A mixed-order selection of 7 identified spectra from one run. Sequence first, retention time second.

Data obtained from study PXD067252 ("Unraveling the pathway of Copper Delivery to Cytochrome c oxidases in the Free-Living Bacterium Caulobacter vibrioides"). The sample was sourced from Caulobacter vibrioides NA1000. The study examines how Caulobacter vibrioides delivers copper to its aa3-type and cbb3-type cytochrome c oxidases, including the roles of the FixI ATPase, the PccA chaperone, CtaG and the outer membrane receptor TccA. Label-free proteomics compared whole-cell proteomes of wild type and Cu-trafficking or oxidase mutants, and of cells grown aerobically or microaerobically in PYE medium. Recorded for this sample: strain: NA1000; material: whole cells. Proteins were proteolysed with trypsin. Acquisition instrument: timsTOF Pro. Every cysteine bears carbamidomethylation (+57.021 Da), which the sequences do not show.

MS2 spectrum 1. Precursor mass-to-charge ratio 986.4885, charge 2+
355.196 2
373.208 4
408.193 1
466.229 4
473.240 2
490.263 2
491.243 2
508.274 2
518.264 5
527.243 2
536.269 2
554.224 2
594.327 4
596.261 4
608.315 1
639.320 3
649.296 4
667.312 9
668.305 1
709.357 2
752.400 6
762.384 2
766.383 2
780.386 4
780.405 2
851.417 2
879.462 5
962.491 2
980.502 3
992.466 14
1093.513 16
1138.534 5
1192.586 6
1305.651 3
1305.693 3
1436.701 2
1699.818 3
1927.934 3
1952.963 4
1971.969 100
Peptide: TGITYMLVTPADDKGFDK (99%)
Annotated peaks: y4 = 466.229 | y5 = 594.327 | y6 = 709.357 | y9 = 992.466 | y10 = 1093.513 | y11 = 1192.586 | y12 = 1305.651 | y13 = 1436.701 | b4 = 373.208 | b5 = 536.269 | b6 = 667.312 | b7 = 780.405 | b8 = 879.462 | b9 = 980.502 | b4-H2O = 355.196 | b5-H2O = 518.264 | b6-H2O = 649.296 | b7-H2O = 762.384 | b9-H2O = 962.491 | a5 = 508.274 | a6 = 639.320 | a7 = 752.400 | precursor = 1971.969 | internal YML = 408.193 | internal PADDK = 527.243
Eluted at 37.7 min

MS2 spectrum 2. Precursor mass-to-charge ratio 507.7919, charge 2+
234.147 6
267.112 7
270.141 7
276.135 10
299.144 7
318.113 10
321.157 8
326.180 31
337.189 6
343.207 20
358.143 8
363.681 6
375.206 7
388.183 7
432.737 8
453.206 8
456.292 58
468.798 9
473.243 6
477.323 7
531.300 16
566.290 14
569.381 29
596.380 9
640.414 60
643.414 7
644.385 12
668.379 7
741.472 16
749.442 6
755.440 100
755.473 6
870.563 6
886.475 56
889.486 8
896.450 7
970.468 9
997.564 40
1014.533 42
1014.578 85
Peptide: KMDALLPAR (99%)
Annotated peaks: y3 = 343.207 | y4 = 456.292 | y5 = 569.381 | y6 = 640.414 | y7 = 755.440 | y8 = 886.475 | y3-NH3 = 326.180 | b3-NH3 = 358.143 | precursor = 1014.578 | internal MDA = 318.113
Eluted at 26.4 min

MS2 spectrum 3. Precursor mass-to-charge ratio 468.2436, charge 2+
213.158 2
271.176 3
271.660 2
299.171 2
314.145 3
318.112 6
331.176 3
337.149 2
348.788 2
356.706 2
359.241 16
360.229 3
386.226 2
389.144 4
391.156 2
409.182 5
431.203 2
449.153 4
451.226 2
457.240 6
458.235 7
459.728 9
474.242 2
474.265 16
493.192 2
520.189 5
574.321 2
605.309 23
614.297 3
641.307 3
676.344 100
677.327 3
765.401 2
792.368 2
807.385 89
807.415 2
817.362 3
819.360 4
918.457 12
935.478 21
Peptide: KMAMDAIR (99%)
Annotated peaks: y3 = 359.241 | y4 = 474.265 | y5 = 605.309 | y6 = 676.344 | y7 = 807.385 | b3 = 331.176 | y2-NH3 = 271.176 | y4-NH3 = 457.240 | precursor-NH3^2+ = 459.728 | precursor = 935.478 | internal AMD = 318.112 | internal MAMD = 449.153
Eluted at 20.9 min

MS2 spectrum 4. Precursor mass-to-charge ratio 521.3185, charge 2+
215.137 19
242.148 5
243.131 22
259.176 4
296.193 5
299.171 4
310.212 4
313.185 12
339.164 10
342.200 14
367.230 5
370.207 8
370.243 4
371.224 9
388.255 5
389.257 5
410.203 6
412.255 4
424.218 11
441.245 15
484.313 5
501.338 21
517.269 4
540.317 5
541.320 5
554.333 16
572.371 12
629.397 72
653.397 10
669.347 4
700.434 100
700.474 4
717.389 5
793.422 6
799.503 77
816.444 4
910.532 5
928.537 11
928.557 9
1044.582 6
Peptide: LEVAGALQLK (99%)
Annotated peaks: y3 = 388.255 | y4 = 501.338 | y5 = 572.371 | y6 = 629.397 | y7 = 700.434 | y8 = 799.503 | y9 = 928.537 | b2 = 243.131 | b3 = 342.200 | y3-H2O = 370.243 | y3-NH3 = 371.224 | y4-NH3 = 484.313 | y9-H2O = 910.532 | a2 = 215.137 | internal LQ = 242.148 | internal VAGA = 299.171 | internal ALQ = 313.185 | internal GALQ = 370.207
Eluted at 35.8 min

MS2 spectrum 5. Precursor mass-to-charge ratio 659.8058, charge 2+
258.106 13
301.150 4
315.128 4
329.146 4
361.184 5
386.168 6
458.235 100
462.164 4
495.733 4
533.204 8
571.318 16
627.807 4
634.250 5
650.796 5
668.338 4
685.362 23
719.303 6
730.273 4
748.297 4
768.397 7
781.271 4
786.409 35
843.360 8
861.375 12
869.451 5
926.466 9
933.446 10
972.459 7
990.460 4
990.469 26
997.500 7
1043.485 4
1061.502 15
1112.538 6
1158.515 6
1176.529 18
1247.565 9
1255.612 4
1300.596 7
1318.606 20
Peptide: AADAGM[+15.9949]TNLPADR (99%)
Annotated peaks: y3 = 361.184 | y4 = 458.235 | y5 = 571.318 | y6 = 685.362 | y7 = 786.409 | y8 = 933.446 | y9 = 990.469 | y9^2+ = 495.733 | y10 = 1061.502 | y11 = 1176.529 | y12 = 1247.565 | b3 = 258.106 | b4 = 329.146 | b5 = 386.168 | b6 = 533.204 | b7 = 634.250 | b8 = 748.297 | b9 = 861.375 | y6-NH3 = 668.338 | y7-H2O = 768.397 | y8-CH4SO = 869.451 | y9-CH4SO = 926.466 | y9-H2O = 972.459 | y10-CH4SO = 997.500 | y10-H2O = 1043.485 | y11-CH4SO = 1112.538 | y11-H2O = 1158.515 | b8-H2O = 730.273 | b9-H2O = 843.360 | a4 = 301.150 | precursor-CH4SO^2+ = 627.807 | precursor-H2O^2+ = 650.796 | precursor = 1318.606 | internal ADAG = 315.128
Eluted at 18.7 min

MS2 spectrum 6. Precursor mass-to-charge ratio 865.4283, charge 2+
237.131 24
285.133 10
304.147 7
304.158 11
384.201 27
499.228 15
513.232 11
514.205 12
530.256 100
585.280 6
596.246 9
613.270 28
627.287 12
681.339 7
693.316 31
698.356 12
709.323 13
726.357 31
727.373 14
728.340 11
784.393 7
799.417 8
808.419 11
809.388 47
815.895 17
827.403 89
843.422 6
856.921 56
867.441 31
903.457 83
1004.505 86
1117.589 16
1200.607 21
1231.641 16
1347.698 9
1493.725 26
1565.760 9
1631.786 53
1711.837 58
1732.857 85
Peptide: VHFDNLTPLYPEER (99%)
Annotated peaks: y2 = 304.158 | y4 = 530.256 | y5 = 693.316 | y7 = 903.457 | y8 = 1004.505 | y9 = 1117.589 | y10 = 1231.641 | y12 = 1493.725 | y13^2+ = 815.895 | b2 = 237.131 | b3 = 384.201 | b4 = 499.228 | b5 = 613.270 | b6 = 726.357 | b7 = 827.403 | b10 = 1200.607 | y4-NH3 = 513.232 | b5-NH3 = 596.246 | b6-NH3 = 709.323 | b7-H2O = 809.388 | a5 = 585.280 | a6 = 698.356 | precursor-NH3^2+ = 856.921 | internal HF = 285.133 | internal HFDN = 514.205
Eluted at 36.0 min

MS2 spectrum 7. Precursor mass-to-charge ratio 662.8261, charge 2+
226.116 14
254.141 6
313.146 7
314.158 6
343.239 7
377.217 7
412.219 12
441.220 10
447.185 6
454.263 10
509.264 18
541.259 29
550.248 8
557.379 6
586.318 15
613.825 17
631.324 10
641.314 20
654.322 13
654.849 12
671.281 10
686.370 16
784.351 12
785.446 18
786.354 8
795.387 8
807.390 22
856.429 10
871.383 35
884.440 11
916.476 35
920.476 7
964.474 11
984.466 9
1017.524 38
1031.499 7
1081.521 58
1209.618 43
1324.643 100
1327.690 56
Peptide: DKPLSLDDFM[+15.9949]K (99%)
Annotated peaks: y3 = 441.220 | y6 = 784.351 | y7 = 871.383 | y8 = 984.466 | y9 = 1081.521 | y9^2+ = 541.259 | y10 = 1209.618 | b4 = 454.263 | b8 = 884.440 | b9 = 1031.499 | y3-CH4SO = 377.217 | y7-CH4SO = 807.390 | y9-CH4SO = 1017.524 | y9-CH4SO^2+ = 509.264 | b2-H2O = 226.116 | precursor = 1324.643 | internal PLSLDD = 641.314
Eluted at 32.5 min